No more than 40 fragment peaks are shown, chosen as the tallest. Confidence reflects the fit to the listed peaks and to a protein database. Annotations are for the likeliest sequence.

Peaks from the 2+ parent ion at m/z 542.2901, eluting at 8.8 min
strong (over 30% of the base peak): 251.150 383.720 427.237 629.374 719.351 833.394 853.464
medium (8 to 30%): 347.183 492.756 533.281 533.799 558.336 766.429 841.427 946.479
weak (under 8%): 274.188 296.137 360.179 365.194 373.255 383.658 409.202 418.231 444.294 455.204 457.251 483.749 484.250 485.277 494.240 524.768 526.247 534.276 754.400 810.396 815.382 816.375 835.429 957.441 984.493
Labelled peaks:
274.188  y2
296.137  internal SHA
373.255  y3
383.720  y7 2+
418.231  y8-H2O 2+
427.237  y8 2+
444.294  y4
455.204  b4
483.749  y9-H2O 2+
484.250  y9-H2O 2+ isotope
492.756  y9 2+
526.247  b5
533.281  prec-H2O 2+
558.336  y5
629.374  y6
766.429  y7
810.396  b8
853.464  y8
Sequences that fit:
- VMSHANAVVR 99%
Mass error: +0.1 ppm
Matched intensity: 45%
Cleavages seen: 8 of 9
Protein's organism: Myxococcus xanthus
Residues whose order the peaks leave open: V9-R10
Probable second peptide in the scan: HINPQTSMR (2+, m/z 542.27): b2 251.150, b3 365.194, y4 494.240, y6 719.351, y7 833.394, y8 946.479

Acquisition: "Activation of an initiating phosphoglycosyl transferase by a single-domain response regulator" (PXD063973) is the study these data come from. Taxonomy: Myxococcus xanthus DK 1622. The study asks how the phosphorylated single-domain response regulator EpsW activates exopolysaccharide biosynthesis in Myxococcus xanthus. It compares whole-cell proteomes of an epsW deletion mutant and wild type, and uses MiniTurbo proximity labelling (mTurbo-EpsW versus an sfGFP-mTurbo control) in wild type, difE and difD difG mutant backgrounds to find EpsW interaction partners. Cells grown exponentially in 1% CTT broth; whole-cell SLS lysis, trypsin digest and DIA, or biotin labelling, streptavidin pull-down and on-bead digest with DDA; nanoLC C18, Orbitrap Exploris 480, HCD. Conditions of this sample: strain: DK1622 background; material: cells. The proteins underwent trypsin digestion. Instrument: Orbitrap Exploris 480 (fragmentation by HCD).